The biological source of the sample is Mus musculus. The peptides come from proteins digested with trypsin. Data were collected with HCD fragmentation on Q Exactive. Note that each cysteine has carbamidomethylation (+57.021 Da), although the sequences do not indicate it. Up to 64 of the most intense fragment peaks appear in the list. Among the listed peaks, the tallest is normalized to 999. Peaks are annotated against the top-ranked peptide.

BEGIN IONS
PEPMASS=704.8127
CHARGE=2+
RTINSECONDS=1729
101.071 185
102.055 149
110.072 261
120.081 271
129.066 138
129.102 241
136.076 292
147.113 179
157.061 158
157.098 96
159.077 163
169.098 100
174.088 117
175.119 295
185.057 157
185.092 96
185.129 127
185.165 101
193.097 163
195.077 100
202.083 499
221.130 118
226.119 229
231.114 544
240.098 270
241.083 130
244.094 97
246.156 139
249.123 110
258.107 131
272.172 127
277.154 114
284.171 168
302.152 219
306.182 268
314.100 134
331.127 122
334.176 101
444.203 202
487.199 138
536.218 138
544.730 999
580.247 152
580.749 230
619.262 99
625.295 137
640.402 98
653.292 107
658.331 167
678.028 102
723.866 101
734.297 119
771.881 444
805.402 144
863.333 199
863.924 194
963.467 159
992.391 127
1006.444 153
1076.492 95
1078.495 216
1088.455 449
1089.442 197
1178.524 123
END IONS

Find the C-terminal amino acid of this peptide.
K, that is, lysine.

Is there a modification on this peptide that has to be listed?
No, none.

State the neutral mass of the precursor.
Computed: 1407.611 Da. Method: (m/z − 1.00728) × 2.

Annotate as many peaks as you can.
imm. E = 102.06; imm. H = 110.07; imm. F = 120.08; y1-H2O = 129.10; y1 = 147.11; a2 = 174.09; b2-NH3 = 185.06; b2 = 202.08; y2 = 284.17; b3-NH3 = 314.10; b3 = 331.13; y3 = 444.20; y5 = 658.33; y6 = 805.40; y8 = 963.47; y9 = 1078.50

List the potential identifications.
SNEDGTFTICHK (99%)

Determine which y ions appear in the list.
y1, y2, y3, y5, y6, y8 and y9.

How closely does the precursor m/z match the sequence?
Compared with the calculated m/z (704.8117), the error amounts to +1.4 ppm.